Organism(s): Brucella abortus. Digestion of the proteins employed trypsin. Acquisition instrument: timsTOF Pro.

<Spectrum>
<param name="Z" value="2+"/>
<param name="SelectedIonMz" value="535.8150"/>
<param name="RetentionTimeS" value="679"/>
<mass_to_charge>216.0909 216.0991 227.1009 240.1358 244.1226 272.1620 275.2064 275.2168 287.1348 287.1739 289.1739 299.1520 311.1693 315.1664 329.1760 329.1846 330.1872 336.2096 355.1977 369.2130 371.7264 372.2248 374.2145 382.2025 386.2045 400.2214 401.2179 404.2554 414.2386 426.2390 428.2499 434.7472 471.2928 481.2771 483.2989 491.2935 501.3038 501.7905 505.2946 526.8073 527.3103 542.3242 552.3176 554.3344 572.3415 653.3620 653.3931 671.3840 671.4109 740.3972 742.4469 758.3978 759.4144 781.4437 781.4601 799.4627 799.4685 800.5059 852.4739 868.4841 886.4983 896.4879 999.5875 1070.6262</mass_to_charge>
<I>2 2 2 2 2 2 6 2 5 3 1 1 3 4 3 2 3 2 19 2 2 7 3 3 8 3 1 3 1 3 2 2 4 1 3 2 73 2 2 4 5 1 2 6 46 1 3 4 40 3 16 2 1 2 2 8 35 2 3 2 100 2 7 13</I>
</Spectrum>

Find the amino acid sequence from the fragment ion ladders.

The precursor m/z of 535.8150 at charge 2+ translates to a neutral mass of 1069.615 Da.

y ions: C-terminus first, starting mass water plus a proton (19.018):
y2 275.2064: +256.1886 = a mass that would fit K + K
y3 404.2554: +129.0490 = E
y4 501.3038: +97.0484 = P
y5 572.3415: +71.0377 = A
y6 671.4109: +99.0694 = V
y7 742.4469: +71.0360 = A
y8 799.4685: +57.0216 = G
y9 886.4983: +87.0298 = S
y10 999.5875: +113.0892 = L/I
Between the last y ion and the whole peptide (MH+): 71.04 = A

b-ion ladder, read starting at the N-terminus, from a single proton (1.007):
b ion 272.1620: +271.1547 = an unresolved gap
b ion 329.1846: +57.0226 = G
b ion 400.2214: +71.0368 = A

From these steps alone: ALSGAVAPE[256.1886]. Each L may be isoleucine.

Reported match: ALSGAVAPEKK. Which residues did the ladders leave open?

KK weighs 256.190, for the gap of 256.1886.
Its calculated mass is 1069.613 Da, and the precursor gives 1069.615.

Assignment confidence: 99%
Fragment assignments: 216.0991 int SGA; 272.1620 b3; 275.2064 y2; 311.1693 b4-H2O; 315.1664 int SGAV; 329.1846 b4; 336.2096 y6 2+; 355.1977 int PEK; 371.7264 y7 2+; 372.2248 a5; 382.2025 b5-H2O; 400.2214 b5; 404.2554 y3; 426.2390 int APEK; 434.7472 y9-H2O 2+; 481.2771 b6-H2O; 483.2989 y4-H2O; 491.2935 y10-H2O 2+; 501.3038 y4; 526.8073 p-H2O 2+; 527.3103 p-NH3 2+; 552.3176 b7-H2O; 554.3344 y5-H2O; 572.3415 y5; 653.3931 y6-H2O; 671.4109 y6; 742.4469 y7; 781.4601 y8-H2O; 799.4685 y8; 868.4841 y9-H2O; 886.4983 y9; 999.5875 y10; 1070.6262 p